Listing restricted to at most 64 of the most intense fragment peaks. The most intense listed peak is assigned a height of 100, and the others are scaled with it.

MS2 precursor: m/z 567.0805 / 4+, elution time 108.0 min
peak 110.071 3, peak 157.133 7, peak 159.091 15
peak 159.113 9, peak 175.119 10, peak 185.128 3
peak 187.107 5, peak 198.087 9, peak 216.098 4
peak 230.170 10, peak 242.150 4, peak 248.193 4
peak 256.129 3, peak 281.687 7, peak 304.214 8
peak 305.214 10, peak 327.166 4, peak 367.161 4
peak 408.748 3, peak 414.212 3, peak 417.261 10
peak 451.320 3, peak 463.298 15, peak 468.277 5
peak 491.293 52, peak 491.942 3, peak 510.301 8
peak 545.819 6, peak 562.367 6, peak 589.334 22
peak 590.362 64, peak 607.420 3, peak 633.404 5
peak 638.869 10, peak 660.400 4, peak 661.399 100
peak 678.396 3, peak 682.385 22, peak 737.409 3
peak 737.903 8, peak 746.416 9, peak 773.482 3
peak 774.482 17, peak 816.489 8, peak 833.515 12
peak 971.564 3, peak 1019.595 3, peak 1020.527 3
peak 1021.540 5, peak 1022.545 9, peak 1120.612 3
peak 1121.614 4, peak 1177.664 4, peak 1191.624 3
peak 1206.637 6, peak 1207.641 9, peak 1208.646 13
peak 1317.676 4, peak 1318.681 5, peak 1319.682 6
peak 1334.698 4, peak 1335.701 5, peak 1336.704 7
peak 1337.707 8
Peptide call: [TMTpro]-WVAIQSVSAWPEK[TMTpro]R 0.99
Modifications: a TMTpro tag on the N-terminus and a TMTpro tag on K13; Bond coverage: 12 of 13; Source protein: Cytosolic non-specific dipeptidase (CNDP2, Q96KP4); Protein's organism: Homo sapiens; Residues the ladder does not order: P11-E12
Labelled peaks: 157.133 -> int. AI-CO | 159.091 -> imm W | 159.113 -> int. SV-CO | 175.119 -> y1 | 185.128 -> int. AI | 187.107 -> int. SV | 198.087 -> int. QS-H2O | 216.098 -> int. QS | 242.150 -> int. IQ | 304.214 -> y2 2+ | 305.214 -> cleaved tag | 408.748 -> y4-NH3 2+ | 417.261 -> y4 2+ | 463.298 -> a1 | 491.293 -> b1 | 510.301 -> y5 2+ | 545.819 -> y6 2+ | 562.367 -> a2 | 589.334 -> y7 2+ | 590.362 -> b2 | 607.420 -> y2 | 633.404 -> a3 | 638.869 -> y8 2+ | 661.399 -> b3 | 682.385 -> y9 2+ | 737.409 -> y10-H2O 2+ | 737.903 -> y10-NH3 2+ | 746.416 -> y10 2+ | 774.482 -> b4 | 816.489 -> y4-NH3 | 833.515 -> y4 | 971.564 -> b6-H2O | 1019.595 -> y5 | 1177.664 -> y7

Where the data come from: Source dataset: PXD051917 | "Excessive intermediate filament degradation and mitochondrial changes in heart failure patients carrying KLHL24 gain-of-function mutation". Source organism: Homo sapiens. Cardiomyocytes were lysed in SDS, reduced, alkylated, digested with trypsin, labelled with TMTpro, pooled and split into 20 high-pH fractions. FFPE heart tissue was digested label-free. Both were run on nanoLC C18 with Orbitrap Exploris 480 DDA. Digestion was done with trypsin. The mass spectrometer used was Orbitrap Exploris 480, with HCD as the fragmentation method.